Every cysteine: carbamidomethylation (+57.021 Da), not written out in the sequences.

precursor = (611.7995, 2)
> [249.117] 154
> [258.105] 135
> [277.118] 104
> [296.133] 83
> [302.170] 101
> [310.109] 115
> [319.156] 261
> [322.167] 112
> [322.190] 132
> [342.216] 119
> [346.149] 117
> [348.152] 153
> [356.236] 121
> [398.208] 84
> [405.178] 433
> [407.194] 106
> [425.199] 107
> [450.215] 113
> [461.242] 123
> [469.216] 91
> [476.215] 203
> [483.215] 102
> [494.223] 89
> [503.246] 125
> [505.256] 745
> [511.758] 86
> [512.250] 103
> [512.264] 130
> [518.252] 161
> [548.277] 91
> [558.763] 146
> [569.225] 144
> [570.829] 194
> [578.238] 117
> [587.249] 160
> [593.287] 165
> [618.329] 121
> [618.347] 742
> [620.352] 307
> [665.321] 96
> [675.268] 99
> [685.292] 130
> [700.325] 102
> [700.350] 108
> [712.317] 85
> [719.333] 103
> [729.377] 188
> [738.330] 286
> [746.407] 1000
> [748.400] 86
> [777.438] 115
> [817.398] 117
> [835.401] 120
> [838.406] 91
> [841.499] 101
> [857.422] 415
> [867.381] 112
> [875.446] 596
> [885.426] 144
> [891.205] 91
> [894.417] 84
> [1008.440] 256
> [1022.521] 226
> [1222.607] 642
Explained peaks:
258.105 EQ internal
277.118 FE internal
319.156 y3
348.152 b3
503.246 y9-NH3 2+
505.256 y5
511.758 y9 2+
587.249 b5-H2O
618.347 y6
700.325 b6-H2O
729.377 y7-NH3
746.407 y7
817.398 b7
857.422 y8-H2O
875.446 y8
1022.521 y9
Putative peptide: EAFEQLVSDGK
Probability: 99%
Molecular formula: C53H83N13O20 | Neutral mass: 1221.584 Da

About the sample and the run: Sample source (organism): Nicotiana benthamiana. The sample: material: leaf; treatment: TurboID-EYFP-p14 (bait); extract: streptavidin enrichment of biotinylated proteins; dose: 200 µM biotin; time: 40 h post-infiltration plus 6 h biotin; method: timsTOF Pro 2, DDA. The protease used was trypsin.